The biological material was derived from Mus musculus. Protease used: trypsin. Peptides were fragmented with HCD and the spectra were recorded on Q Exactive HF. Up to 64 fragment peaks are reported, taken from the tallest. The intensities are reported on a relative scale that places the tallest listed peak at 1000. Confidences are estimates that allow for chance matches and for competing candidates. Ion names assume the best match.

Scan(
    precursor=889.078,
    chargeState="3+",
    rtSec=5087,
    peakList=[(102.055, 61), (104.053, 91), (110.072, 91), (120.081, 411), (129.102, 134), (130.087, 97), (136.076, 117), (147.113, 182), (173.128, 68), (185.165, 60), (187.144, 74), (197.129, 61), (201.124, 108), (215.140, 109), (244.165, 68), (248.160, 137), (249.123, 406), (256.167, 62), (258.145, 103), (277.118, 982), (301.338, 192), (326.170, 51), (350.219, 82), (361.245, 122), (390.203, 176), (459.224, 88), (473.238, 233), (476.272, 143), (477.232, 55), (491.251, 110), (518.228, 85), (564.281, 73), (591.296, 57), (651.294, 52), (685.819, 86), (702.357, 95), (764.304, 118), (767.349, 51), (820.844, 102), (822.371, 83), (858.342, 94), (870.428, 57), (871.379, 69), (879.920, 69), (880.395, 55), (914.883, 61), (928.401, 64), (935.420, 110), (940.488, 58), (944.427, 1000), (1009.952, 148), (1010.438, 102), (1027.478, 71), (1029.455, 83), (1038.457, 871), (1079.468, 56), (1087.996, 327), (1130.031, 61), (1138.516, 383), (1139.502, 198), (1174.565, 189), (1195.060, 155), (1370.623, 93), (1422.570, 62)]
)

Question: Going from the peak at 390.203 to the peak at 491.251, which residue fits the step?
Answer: The step is 101.048; threonine (T) has residue mass 101.048 and matches it.

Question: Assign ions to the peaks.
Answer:
102.055 immonium E
104.053 immonium M
110.072 immonium H
120.081 immonium F
129.102 y1-18
130.087 y1-17
147.113 y1
173.128 internal-TV-28
187.144 internal-IT-28
197.129 internal-IT-18
201.124 internal-TV
215.140 internal-IT
248.160 y2
249.123 a2
258.145 internal-TVG
277.118 b2
361.245 y3
390.203 b3
473.238 b4-18
476.272 y4
491.251 b4
518.228 internal-PFGTN(+0.98)
591.296 y5
685.819 y12^2
822.371 y15^2
935.420 y17-18^2
944.427 y17^2
1009.952 y18^2
1029.455 b19-17^2
1038.457 y19^2
1087.996 y20^2
1138.516 y21^2
1195.060 y22^2
1370.623 y12

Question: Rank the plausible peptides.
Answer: FEITVGMPFGTN(+0.98)GNRGHEEDDITK - 0.95

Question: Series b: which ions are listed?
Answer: b2, b3 and b4.